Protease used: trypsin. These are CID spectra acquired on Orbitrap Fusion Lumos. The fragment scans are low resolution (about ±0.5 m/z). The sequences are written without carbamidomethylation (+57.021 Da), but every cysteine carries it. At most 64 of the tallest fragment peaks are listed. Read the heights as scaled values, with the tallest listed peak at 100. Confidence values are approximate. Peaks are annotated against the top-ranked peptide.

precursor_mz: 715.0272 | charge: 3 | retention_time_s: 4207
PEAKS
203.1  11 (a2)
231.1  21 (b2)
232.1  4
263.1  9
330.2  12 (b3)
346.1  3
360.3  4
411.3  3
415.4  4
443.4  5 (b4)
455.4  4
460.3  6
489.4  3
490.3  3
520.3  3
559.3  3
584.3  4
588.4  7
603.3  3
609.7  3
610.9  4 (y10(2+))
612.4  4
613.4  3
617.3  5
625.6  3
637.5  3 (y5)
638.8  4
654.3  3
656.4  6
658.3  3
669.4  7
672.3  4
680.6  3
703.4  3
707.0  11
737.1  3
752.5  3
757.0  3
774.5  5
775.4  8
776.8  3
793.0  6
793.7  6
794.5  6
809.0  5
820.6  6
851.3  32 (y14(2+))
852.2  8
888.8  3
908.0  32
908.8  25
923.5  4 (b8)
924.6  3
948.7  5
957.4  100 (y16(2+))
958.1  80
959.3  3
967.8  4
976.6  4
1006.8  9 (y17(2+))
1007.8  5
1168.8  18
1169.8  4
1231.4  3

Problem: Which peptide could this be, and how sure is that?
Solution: MVVLDIDHPDIEEFIETK
ID confidence: high

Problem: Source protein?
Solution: Vitamin B12-dependent ribonucleotide reductase (H641_01046, U1FF72), residues 233 to 250.